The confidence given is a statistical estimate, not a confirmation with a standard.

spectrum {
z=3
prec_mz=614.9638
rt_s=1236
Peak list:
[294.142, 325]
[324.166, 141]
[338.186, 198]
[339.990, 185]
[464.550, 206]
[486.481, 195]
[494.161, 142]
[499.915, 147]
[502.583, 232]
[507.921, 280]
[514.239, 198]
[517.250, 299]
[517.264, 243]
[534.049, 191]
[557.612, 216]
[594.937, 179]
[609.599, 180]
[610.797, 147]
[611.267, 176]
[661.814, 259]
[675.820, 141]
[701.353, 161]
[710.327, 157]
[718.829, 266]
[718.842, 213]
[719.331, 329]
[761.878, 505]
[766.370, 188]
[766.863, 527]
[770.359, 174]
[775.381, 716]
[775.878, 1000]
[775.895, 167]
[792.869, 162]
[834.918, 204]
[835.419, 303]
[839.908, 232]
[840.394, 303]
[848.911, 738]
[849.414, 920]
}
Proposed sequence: SLHTAHATKDMENLFQ (prob. 0.90)
Modified residues: none; Calculated monoisotopic mass: 1841.8730 Da; Precursor error: -1.9 ppm; Matched intensity: 55%; Organism: Mus musculus; Order taken from the database: S1-H3, T4-H6, A7-E12
Peak annotations: 294.14 -> y2, 324.17 -> b6++, 338.19 -> b3, 661.81 -> b12++, 710.33 -> b13-NH3++, 718.83 -> b13++, 719.33 -> b13++ isotope, 766.37 -> b14-H2O++, 766.86 -> b14-NH3++, 775.38 -> b14++, 775.88 -> b14++ isotope, 839.91 -> b15-H2O++, 840.39 -> b15-NH3++, 848.91 -> b15++, 849.41 -> b15++ isotope

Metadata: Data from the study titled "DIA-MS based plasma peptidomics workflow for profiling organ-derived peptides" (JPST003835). The origin of the sample is Mus musculus. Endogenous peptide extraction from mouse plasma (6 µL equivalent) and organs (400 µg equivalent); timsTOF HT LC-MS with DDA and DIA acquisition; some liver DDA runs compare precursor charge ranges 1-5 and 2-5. Conditions of this sample: material: pancreas; extract: endogenous peptide extract. Was there a digestion step? No, the peptides were measured without protease treatment. What were the spectra measured on? timsTOF HT.